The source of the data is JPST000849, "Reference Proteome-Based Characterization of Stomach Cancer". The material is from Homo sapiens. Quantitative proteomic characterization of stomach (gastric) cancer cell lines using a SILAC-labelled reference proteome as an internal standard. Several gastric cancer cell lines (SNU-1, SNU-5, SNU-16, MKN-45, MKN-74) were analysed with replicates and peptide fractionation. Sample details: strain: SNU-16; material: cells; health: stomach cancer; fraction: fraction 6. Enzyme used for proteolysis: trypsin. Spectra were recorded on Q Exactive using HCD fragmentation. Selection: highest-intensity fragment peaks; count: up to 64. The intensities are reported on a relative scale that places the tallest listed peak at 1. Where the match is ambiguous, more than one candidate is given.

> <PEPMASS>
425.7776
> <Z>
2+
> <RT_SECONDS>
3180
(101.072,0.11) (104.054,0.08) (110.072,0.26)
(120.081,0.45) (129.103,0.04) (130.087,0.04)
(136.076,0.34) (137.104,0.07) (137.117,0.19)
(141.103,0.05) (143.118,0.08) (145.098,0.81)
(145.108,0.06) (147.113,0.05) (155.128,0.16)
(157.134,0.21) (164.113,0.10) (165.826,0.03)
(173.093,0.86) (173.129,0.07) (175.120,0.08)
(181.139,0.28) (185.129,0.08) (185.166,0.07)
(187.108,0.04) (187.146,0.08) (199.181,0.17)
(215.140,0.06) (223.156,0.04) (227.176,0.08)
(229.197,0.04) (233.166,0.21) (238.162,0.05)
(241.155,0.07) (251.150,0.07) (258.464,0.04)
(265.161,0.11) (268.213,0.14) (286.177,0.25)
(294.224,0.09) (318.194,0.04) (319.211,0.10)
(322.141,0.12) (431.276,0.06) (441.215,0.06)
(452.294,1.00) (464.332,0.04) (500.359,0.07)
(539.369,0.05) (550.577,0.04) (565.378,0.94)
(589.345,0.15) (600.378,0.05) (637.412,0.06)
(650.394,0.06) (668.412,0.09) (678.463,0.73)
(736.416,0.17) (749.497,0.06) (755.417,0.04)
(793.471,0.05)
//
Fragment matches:
* 181.139 = y1
* 452.294 = y4
* 565.378 = y5
* 678.463 = y6
* 749.497 = y7
* 173.093 = b2
* 286.177 = b3
* 164.113 = y1-NH3
* 265.161 = y2-NH3
* 145.098 = a2
* 157.134 = internal AL-CO
* 185.129 = internal AL
* 187.146 = internal LT-CO
* 199.181 = internal LL-CO
* 215.140 = internal LT
* 227.176 = internal LL
Call: TALLGLTR[Label:13C(6)] - 99%
PTMs: a heavy SILAC label on R8; Elemental formula: C31[13C]6H69N11O11; Calculated mass: 849.5379 Da; Mass error: +3.2 ppm; Cleavages seen: 5 of 7; Precursor neutral mass: 849.541 Da; Order not shown by the fragments: G5-T7